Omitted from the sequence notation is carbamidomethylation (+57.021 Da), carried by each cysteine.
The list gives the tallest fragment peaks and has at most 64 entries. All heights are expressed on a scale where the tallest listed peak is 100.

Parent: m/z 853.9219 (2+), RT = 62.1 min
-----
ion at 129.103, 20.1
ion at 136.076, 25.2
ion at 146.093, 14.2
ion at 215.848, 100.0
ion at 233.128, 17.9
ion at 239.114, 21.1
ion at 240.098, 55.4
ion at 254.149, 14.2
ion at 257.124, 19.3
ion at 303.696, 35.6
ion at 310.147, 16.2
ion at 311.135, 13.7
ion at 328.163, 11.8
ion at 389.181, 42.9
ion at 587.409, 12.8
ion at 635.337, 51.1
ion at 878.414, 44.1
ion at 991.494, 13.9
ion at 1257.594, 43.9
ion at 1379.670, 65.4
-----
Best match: QQAPYQINEPDLYK (0.90)
Modified residues: none | Matched intensity: 63% | Bond coverage: 5 of 13 | Measured neutral mass: 1705.829 Da | Order not shown by the fragments: P4-Q6, N8-E9, P10-K14
Peaks accounted for:
-----
ion at 129.103, 20.1 (y1-H2O)
ion at 136.076, 25.2 (imm(Y))
ion at 146.093, 14.2 (none)
ion at 215.848, 100.0 (none)
ion at 233.128, 17.9 (none)
ion at 239.114, 21.1 (b2-H2O)
ion at 240.098, 55.4 (b2-NH3)
ion at 254.149, 14.2 (none)
ion at 257.124, 19.3 (b2)
ion at 303.696, 35.6 (none)
ion at 310.147, 16.2 (b3-H2O)
ion at 311.135, 13.7 (b3-NH3)
ion at 328.163, 11.8 (b3)
ion at 389.181, 42.9 (int PYQ)
ion at 587.409, 12.8 (none)
ion at 635.337, 51.1 (y5)
ion at 878.414, 44.1 (y7)
ion at 991.494, 13.9 (y8)
ion at 1257.594, 43.9 (none)
ion at 1379.670, 65.4 (y11)
-----

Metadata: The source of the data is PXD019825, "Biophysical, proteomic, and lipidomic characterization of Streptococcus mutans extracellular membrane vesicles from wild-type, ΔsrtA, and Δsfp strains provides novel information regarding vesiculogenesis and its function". Material from Streptococcus mutans serotype C was analysed. Sample details: material: cytoplasmic membrane; medium: Terleckyj defined medium; genotype: sfp deletion. Proteins were subjected to digestion with trypsin. The experiment used Q Exactive HF as its mass spectrometer.